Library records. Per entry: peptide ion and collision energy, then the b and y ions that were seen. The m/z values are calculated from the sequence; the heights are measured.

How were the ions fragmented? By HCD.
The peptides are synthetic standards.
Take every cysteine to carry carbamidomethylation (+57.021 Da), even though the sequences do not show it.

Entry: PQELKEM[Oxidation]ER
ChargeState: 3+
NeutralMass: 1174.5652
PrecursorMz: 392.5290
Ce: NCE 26
m_z: [175.119,226.119,304.162,354.671,355.161,363.195,411.213,451.197,468.245,475.734,539.763,580.240,708.334,821.419,950.461]
intensity: [31,69,21,44,74,15,64,46,36,51,97,100,38,23,3]
ion: ["y1","b2","y2","y5++","b3","b6++","y6++","y3","b4","y7++","y8++","y4","y5","y6","y7"]

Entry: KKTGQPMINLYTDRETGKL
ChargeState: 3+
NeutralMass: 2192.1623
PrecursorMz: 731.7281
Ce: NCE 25
m_z: [129.102,132.102,257.197,317.218,352.208,386.213,442.755,499.776,541.777,543.325,556.318,637.850,655.341,688.374,771.418,818.437,825.930,884.502,888.459,918.470,919.484,938.983,967.494,968.993,998.545,1031.541,1033.041,1082.548,1195.632,1309.675]
intensity: [83,8,42,8,17,8,17,42,17,25,42,17,17,83,17,17,67,8,17,25,42,17,33,100,17,17,50,33,8,17]
ion: ["b2++","y1","b2","y3","y6++","b7++","b8++","b9++","y9++","b5","b10++","b11++","y11++","b12++","b7","y7","y14++","b8","b15++","y16++","y8","b16++","b17++","y17++","b9","b18++","y18++","y9","y10","y11"]

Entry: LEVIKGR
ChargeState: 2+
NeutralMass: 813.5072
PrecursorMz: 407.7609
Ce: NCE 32
m_z: [175.119,232.140,237.163,243.134,286.698,351.219,360.235,473.319,572.388,701.430]
intensity: [11,18,6,76,24,17,51,69,100,36]
ion: ["y1","y2","y4++","b2","y5++","y6++","y3","y4","y5","y6"]